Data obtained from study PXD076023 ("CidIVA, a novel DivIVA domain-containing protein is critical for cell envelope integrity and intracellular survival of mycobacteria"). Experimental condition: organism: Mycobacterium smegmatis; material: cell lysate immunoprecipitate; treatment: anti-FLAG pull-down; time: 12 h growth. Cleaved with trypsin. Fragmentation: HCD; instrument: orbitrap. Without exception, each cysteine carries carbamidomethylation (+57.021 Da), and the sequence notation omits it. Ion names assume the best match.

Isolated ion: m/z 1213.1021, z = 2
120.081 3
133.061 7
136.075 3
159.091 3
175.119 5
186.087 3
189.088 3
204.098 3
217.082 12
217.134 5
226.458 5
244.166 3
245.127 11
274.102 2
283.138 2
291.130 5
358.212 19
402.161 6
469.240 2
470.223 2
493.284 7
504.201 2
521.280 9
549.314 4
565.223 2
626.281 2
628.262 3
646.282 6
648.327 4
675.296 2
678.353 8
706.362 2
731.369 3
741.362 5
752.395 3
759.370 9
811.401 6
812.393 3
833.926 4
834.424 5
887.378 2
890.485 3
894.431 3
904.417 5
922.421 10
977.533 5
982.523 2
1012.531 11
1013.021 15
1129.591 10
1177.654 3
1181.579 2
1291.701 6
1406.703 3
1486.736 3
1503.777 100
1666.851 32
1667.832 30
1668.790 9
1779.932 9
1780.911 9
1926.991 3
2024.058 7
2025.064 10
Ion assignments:
  120.08 imm. F
  136.08 imm. Y
  175.12 y(1)
  186.09 int GQ
  189.09 a(2)
  217.08 b(2)
  217.13 int PF-CO
  245.13 int PF
  274.10 b(3)
  283.14 int GQP
  358.21 int PFL
  402.16 b(4)
  549.31 y(4)
  628.26 b(6)-H2O
  646.28 b(6)
  678.35 y(5)
  731.37 a(7)
  741.36 b(7)-H2O
  752.40 y(13)^2
  759.37 b(7)
  833.93 y(14)^2
  834.42 y(14)^2 13C
  894.43 a(8)
  904.42 b(8)-H2O
  922.42 b(8)
  977.53 y(8)
  1012.53 y(17)^2
  1177.65 y(10)
  1291.70 y(11)
  1406.70 y(12)
  1486.74 y(13)-NH3
  1503.78 y(13)
  1666.85 y(14)
  1779.93 y(15)
  1926.99 y(16)
  2024.06 y(17)
  2025.06 y(17) 13C
Top candidate: SEGQPFLYPDNSLSLVENFLR [99%]
Formula: C110H165N27O35; Calculated monoisotopic mass: 2424.1961 Da; Precursor mass error: -2.7 ppm; Bonds covered: 14 of 20; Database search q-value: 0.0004; Residues the ladder does not order: S1-E2, S12-L13, S14-V16, N18-L20